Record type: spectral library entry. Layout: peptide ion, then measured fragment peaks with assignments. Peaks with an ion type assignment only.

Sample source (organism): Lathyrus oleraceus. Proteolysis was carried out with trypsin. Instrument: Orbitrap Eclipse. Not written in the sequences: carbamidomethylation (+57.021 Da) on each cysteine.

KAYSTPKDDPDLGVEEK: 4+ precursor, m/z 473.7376
129.102 77 y(1)-H2O
130.086 14 y(1)-NH3
136.075 12 immonium Y
143.118 9 internal LG-CO
147.113 19 y(1)
157.097 8 internal GV
171.113 4 internal LG
183.113 4 b(2)-NH3
185.092 6 internal DP-CO
200.139 8 b(2)
213.087 19 internal DP
226.155 10 internal PK
241.082 4 internal EE-H2O
258.145 28 y(2)-H2O
259.093 7 internal EE
276.156 26 y(2)
286.141 7 internal STP
363.203 8 b(3)
387.188 51 y(3)-H2O
405.199 23 y(3)
415.186 5 internal GVEE
432.225 8 b(4)-H2O
446.237 4 b(8)++
450.235 7 b(4)
456.211 17 internal PKDD
495.234 6 b(9)-NH3++
503.747 64 b(9)++
533.273 6 b(5)-H2O
551.284 17 b(5)
552.277 9 b(10)++
553.263 5 internal PKDDP
561.289 100 y(5)
600.784 5 b(11)-H2O++
601.278 7 b(11)-NH3++
609.788 72 b(11)++
668.291 39 internal PKDDPD
674.372 21 y(6)
735.368 7 b(14)-H2O++
891.459 5 b(8)
988.484 5 b(9)-H2O
1006.484 11 b(9)
ID confidence: very high, 99%

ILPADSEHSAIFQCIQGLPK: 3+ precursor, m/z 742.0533
110.071 11 immonium H
120.081 22 immonium F
129.102 8 y(1)-H2O
147.113 9 y(1)
199.181 75 a(2)
226.155 11 y(2)-H2O
227.176 20 b(2)
244.166 80 y(2)
276.135 6 internal FQ
284.125 10 internal PAD
414.273 15 y(4)
500.202 7 internal PADSE
542.332 15 y(5)
637.260 13 internal PADSEH
655.419 14 y(6)
666.665 6 y(18)+++
667.002 9 y(18)+++ 13C
815.447 37 y(7)
915.449 11 y(16)++
926.481 12 y(8)-NH3
943.506 22 y(8)
950.969 12 y(17)++
951.474 15 y(17)++ 13C
990.489 7 y(18)-H2O++
999.495 69 y(18)++
999.996 100 y(18)++ 13C
1090.575 35 y(9)
1203.661 13 y(10)
1274.695 10 y(11)
1361.730 14 y(12)
ID confidence: very high, 99%

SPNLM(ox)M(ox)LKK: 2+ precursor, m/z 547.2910
84.081 19 immonium K-NH3
86.096 4 immonium L/I
87.055 9 immonium N
129.102 42 y(1)-H2O
130.086 18 y(1)-NH3
147.113 29 y(1)
157.097 45 a(2)
184.108 4 internal PN-CO
185.092 23 b(2)
212.103 8 internal PN
257.197 4 y(2)-H2O
275.208 11 y(2)
281.125 6 b(3)-H2O
282.109 9 b(3)-NH3
299.135 9 b(3)
325.187 4 internal PNL
384.225 7 a(4)
388.292 5 y(3)
408.162 6 internal LM(ox)M(ox)
412.219 9 b(4)
423.250 12 y(7)-CH4SO++
455.249 13 y(7)++
471.329 4 y(4)-CH4SO
471.776 56 y(8)-CH4SO++
495.261 11 y(8)-NH3++
503.775 68 y(8)++
515.292 100 parent-CH4SO++
535.327 7 y(4)
538.284 12 parent-H2O++
538.777 11 parent-NH3++
559.255 5 b(5)
618.364 27 y(5)-CH4SO
682.361 21 y(5)
706.291 4 b(6)
731.447 22 y(6)-CH4SO
755.375 5 b(7)-CH4SO
795.445 19 y(6)
819.372 5 b(7)
845.489 37 y(7)-CH4SO
892.460 4 y(7)-NH3
909.487 30 y(7)
ID confidence: very high, 99%

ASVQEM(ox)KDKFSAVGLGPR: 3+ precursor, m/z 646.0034
120.080 9 immonium F
131.081 12 a(2)
159.076 10 b(2)
175.118 5 y(1)
228.134 14 internal VQ
240.134 25 b(3)-H2O
255.145 5 y(2)-NH3
312.166 7 y(3)-NH3
329.193 17 y(3)
386.203 6 b(4)
442.277 11 y(4)
499.299 91 y(5)
516.305 6 y(10)++
560.292 7 y(15)+++
581.782 8 b(10)-H2O++
590.788 16 b(10)++
593.314 17 y(16)+++
598.368 50 y(6)
622.325 15 y(17)+++
624.672 17 parent-CH4SO+++
634.308 6 b(11)++
637.862 13 y(12)++
640.001 13 parent-H2O+++
669.405 42 y(7)
669.824 4 b(12)++
679.384 12 y(13)-CH4SO++
711.384 18 y(13)++
743.905 18 y(14)-CH4SO++
756.436 100 y(8)
766.897 12 y(14)-H2O++
775.904 38 y(14)++
807.936 21 y(15)-CH4SO++
830.928 18 y(15)-H2O++
831.422 35 y(15)-NH3++
839.934 40 y(15)++
841.411 5 b(8)-CH4SO
857.467 17 y(16)-CH4SO++
889.465 28 y(16)++
903.505 61 y(9)
905.409 11 b(8)
932.984 8 y(17)++
1031.598 18 y(10)
1033.501 6 b(9)
1146.628 15 y(11)
ID confidence: very high, 99%

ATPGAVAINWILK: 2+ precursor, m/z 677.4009
129.102 10 y(1)-H2O
130.086 7 y(1)-NH3
145.097 8 a(2)
147.113 13 y(1)
155.081 24 b(2)-H2O
159.091 5 immonium W
173.092 6 b(2)
226.118 50 internal PGA
260.197 14 y(2)
299.172 7 internal AIN
301.130 3 internal NW
325.187 25 internal PGAV
373.281 6 y(3)
380.193 4 b(5)-H2O
396.224 18 internal PGAVA
414.213 7 internal INW
485.251 9 internal AINW
509.308 8 internal PGAVAI
527.299 4 internal INWI
559.360 8 y(4)
591.356 100 y(11)++
668.390 4 parent-H2O++
673.404 21 y(5)
786.487 35 y(6)
857.524 86 y(7)
956.592 42 y(8)
1027.629 24 y(9)
1084.651 49 y(10)
1181.705 17 y(11)
ID confidence: very high, 99%